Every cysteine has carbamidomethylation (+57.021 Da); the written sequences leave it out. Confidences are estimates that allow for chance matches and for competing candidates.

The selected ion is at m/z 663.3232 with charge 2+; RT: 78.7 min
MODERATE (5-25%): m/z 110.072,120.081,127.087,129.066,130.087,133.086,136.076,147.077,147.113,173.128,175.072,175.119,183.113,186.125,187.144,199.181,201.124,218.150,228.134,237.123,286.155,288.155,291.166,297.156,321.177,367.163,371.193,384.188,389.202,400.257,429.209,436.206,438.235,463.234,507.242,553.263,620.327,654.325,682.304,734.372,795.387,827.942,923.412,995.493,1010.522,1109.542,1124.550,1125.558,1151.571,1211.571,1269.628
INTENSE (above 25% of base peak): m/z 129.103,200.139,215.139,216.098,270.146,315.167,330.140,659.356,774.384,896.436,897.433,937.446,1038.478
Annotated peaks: y1 (147.113), y2 (218.150), y4 (463.234), y6 (659.356), y7 (774.384), y8 (937.446), y10 (1151.571), b2 (175.072), b3 (288.155), b4 (389.202), y1-H2O (129.103), y1-NH3 (130.087), y2-H2O (200.139), y2-NH3 (201.124), b3-H2O (270.146), b4-H2O (371.193), a2 (147.077), prec-H2O^2+ (654.325), Y immonium (136.076)
Possible peptides: {"SSLTYDPVNMAK": 0.99}
Elemental formula: C57H92N14O20S
Precursor mass error: -1.1 ppm
Matched intensity: 40%
Cleavages seen: 8 of 11
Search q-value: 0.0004
Protein: Anaphase-promoting complex subunit CDC16 (CDC16, P09798)
Species: Saccharomyces cerevisiae
Neutral mass: 1324.632 Da
Order taken from the database: P7-V8, N9-M10
Further peaks fit a co-eluting peptide: LSNIYNIADSSK, charge 2, m/z 662.84; its peaks: b3 (315.167), y3 (321.177), y4 (436.206), y5 (507.242), y6 (620.327), y7 (734.372), y8 (897.433), y9 (1010.522)

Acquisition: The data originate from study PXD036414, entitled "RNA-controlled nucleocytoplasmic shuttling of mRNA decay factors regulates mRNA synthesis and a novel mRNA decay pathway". The sample was sourced from Saccharomyces cerevisiae. FLAG-tagged Xrn1 interactome affinity purified from yeast, separated by SDS-PAGE, in-gel trypsin digestion, LC-MS/MS on Q Exactive. Enzyme: trypsin. Instrument: Q Exactive, HCD.